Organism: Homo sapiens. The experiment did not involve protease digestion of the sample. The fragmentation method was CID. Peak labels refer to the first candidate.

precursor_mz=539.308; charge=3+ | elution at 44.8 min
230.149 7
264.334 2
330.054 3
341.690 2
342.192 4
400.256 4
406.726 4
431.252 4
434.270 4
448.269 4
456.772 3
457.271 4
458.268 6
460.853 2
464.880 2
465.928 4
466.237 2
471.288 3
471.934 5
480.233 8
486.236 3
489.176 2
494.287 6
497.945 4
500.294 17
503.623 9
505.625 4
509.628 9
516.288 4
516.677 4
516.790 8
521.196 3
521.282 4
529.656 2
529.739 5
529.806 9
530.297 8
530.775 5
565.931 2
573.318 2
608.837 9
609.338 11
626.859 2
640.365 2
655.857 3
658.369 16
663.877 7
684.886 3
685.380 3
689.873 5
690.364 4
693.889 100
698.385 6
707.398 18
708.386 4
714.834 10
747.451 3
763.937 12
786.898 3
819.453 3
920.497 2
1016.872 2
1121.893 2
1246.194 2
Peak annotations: [(494.287, "y9++"), (573.318, "y11++"), (608.837, "y12++"), (658.369, "y13++"), (693.889, "y14++"), (505.625, "y15+++"), (230.149, "b2"), (400.256, "b4"), (471.288, "b5"), (663.877, "b13++"), (707.398, "b14++"), (763.937, "b15++"), (684.886, "y14-H2O++"), (685.380, "y14-NH3++"), (698.385, "b14-H2O++"), (609.338, "y12++ isotope")]
Proposed sequence: TKAVAASKERNGLSLA
P(correct): 99%
Not ruled out: n/a
Explained intensity: 51%
Bonds covered: 9 of 15
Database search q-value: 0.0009
From protein: Histone H1.5 (H1-5, P16401)
Precursor neutral mass: 1614.902 Da
Stretches of unproven order: A6-S7, K8-L13